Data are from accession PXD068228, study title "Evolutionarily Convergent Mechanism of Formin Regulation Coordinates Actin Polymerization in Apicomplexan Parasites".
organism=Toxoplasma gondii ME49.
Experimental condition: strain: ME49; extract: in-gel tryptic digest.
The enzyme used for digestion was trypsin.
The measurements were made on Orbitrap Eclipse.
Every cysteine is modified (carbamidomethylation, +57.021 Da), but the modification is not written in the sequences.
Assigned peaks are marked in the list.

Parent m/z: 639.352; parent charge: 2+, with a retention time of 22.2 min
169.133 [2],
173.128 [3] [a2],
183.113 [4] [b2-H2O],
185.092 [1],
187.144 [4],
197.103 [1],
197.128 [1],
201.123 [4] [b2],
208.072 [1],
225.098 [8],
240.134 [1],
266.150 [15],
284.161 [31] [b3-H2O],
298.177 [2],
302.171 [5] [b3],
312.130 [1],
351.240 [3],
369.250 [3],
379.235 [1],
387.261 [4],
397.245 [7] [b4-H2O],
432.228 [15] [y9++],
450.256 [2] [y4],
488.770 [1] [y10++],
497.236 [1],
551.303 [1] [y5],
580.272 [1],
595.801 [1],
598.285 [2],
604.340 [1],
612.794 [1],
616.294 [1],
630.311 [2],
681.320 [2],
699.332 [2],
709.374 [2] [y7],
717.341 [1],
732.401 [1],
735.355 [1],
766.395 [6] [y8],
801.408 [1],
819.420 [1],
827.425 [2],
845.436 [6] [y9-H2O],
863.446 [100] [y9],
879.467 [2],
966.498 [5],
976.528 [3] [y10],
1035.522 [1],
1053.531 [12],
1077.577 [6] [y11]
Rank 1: VTTIPGGTTTTTK
Confidence: 99%
Alternative assignments: nothing close
Matched intensity: 68%; Precursor neutral mass: 1276.689 Da; Residues the ladder does not order: V1-T2, G7-T8, T10-K13